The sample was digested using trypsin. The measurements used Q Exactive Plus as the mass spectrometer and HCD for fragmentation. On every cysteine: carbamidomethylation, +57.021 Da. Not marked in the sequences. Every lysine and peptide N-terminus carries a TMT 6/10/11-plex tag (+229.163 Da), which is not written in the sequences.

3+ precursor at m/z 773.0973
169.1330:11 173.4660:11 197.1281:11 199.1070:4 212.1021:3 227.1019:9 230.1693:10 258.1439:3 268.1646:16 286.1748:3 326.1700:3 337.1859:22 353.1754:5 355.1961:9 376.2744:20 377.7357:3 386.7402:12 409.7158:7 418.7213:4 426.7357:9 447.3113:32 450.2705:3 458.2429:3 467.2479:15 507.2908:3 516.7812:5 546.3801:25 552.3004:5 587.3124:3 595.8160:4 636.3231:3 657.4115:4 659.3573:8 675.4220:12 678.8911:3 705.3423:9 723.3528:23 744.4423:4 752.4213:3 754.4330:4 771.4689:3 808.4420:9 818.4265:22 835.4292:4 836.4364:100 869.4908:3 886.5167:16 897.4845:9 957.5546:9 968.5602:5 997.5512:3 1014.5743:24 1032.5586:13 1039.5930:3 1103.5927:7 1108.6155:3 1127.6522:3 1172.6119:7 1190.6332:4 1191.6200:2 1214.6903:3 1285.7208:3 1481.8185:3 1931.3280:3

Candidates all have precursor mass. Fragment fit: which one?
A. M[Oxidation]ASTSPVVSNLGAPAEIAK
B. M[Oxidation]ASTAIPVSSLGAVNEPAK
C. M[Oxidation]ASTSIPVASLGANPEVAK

C, peptide M[Oxidation]ASTSIPVASLGANPEVAK.

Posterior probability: 0.99
Ion assignments:
| m/z | ion |
|---|---|
| 169.1330 | int PV-CO |
| 197.1281 | int PV |
| 199.1070 | int PE-CO |
| 212.1021 | int NP |
| 227.1019 | int PE |
| 230.1693 | whole tag |
| 258.1439 | int VAS |
| 268.1646 | int PVA |
| 326.1700 | int PEV |
| 355.1961 | int PVAS |
| 376.2744 | y1 |
| 377.7357 | y5-H2O^2+ |
| 386.7402 | y5^2+ |
| 447.3113 | y2 |
| 546.3801 | y3 |
| 636.3231 | b4 |
| 657.4115 | y4-H2O |
| 659.3573 | b5-CH4SO |
| 675.4220 | y4 |
| 705.3423 | b5-H2O |
| 723.3528 | b5 |
| 808.4420 | a6 |
| 818.4265 | b6-H2O |
| 836.4364 | b6 |
| 869.4908 | y6-NH3 |
| 886.5167 | y6 |
| 957.5546 | y7 |
| 968.5602 | b8-CH4SO |
| 997.5512 | y8-NH3 |
| 1014.5743 | y8 |
| 1032.5586 | b8 |
| 1039.5930 | b9-CH4SO |
| 1103.5927 | b9 |
| 1127.6522 | y9 |
| 1172.6119 | b10-H2O |
| 1190.6332 | b10 |
| 1214.6903 | y10 |
| 1285.7208 | y11 |
| 1481.8185 | b14-CH4SO |